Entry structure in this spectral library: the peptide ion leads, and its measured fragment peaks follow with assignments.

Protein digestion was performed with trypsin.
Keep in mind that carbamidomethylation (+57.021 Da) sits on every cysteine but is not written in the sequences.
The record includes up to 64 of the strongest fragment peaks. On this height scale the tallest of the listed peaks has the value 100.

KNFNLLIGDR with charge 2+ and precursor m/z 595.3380
101.11 6 a1
102.06 5
110.07 17
120.08 41 imm. F
129.10 98
130.09 8
136.08 36
147.11 15
158.09 7 y1-NH3
159.09 17
159.11 7
169.10 7
173.09 6
173.13 10
175.12 65 y1
183.15 8
185.16 7
187.11 7
198.12 8
199.18 7
201.09 6
201.12 8
208.11 8
209.09 11
211.14 8
215.14 6
217.13 7
226.12 19 b2-NH3
228.13 9 int. NL
234.12 7 int. NF-CO
235.14 7
240.13 8
243.15 9 b2
244.17 4
245.13 8
262.12 13 int. NF
305.13 7
322.15 10
330.14 7 y3-NH3
347.17 25 y3
348.19 8
355.07 8
357.07 7
372.20 8 b3-H2O
373.19 4 b3-NH3
390.21 10 b3
447.26 6
460.25 33 y4
487.23 10 b4-NH3
489.25 7 int. NFNL
573.34 46 y5
586.83 25 prec-NH3++
600.31 9 b5-NH3
686.42 31 y6
783.44 6 y7-NH3
800.46 51 y7
838.43 7
839.43 15
889.46 11
947.53 76 y8
1002.49 6
1044.55 8 y9-NH3
1061.57 100 y9
1072.54 28
Confidence: confident, 99%

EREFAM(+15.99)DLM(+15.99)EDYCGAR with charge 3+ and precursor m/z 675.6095
115.09 13
120.08 27 imm. F
129.10 67
136.08 45 imm. Y
143.08 11
147.11 27
157.13 29
167.08 20
175.12 25 y1
185.13 35
185.16 70
189.09 16
199.07 14
201.12 32
213.16 23
217.08 23
229.12 12
277.08 11
279.13 26
303.18 23 y3
315.07 20
318.13 23
394.24 22
407.18 12
419.20 22
439.18 11 b7-H2O++
448.18 24 b7++
463.21 22 y4
477.19 11
516.19 14
562.26 12 b4
583.31 11
615.29 17 b5-H2O
615.82 42
626.27 63 y5
632.94 11
633.30 46 b5
656.41 13
680.25 11
682.22 34
733.33 12
740.34 11
741.30 53 y6
780.33 17 b6
793.33 12
795.31 16
807.39 12
831.36 45 b7-CH4SO
837.39 73
852.33 18 y7-H2O
870.34 100 y7
878.49 14
879.50 45
884.90 15
895.36 98 b7
953.38 50 y8-CH4SO
1008.44 34 b8
1017.37 34 y8
1034.56 15
1078.50 12
1082.50 13
1122.50 13
1139.52 50
1165.61 19
Confidence: confident, 99%